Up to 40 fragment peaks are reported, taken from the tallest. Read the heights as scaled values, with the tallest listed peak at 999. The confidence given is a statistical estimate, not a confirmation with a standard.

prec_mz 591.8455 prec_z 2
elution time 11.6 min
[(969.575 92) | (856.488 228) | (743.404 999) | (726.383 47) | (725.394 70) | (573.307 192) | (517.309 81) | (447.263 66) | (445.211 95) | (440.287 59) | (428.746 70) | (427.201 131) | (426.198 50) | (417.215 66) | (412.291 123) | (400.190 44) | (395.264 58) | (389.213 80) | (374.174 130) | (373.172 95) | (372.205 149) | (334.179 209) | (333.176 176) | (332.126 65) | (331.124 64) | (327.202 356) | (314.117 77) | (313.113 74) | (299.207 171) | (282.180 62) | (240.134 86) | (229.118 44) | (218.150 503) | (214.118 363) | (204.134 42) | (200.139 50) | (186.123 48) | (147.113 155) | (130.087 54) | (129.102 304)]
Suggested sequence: GGVLLPEKGQGK
Confidence in the match: 99%
Mods: none
Chemical formula: C52H91N15O16
Precursor mass error: -0.3 ppm
Intensity explained: 60%
Protein match: 10 kDa heat shock protein, mitochondrial (hspe1, A0A2B4SPS6)
Organism: Stylophora pistillata
Measured neutral mass: 1181.676 Da
Stretches of unproven order: G1-V3, P6-E7, G9-Q10
Fragment ions:
y1	147.113
y2	204.134
y4	389.213
y5	517.309
y7	743.404
y7(2+)	372.205
y8	856.488
y8(2+)	428.746
y9	969.575
b3	214.118
b4	327.202
b5	440.287
y1-H2O	129.102
y1-NH3	130.087
y7-H2O	725.394
y7-NH3	726.383
a3	186.123
a4	299.207
a5	412.291

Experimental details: Sample: Stylophora pistillata. The proteins were cleaved with trypsin. Dissociation method: HCD.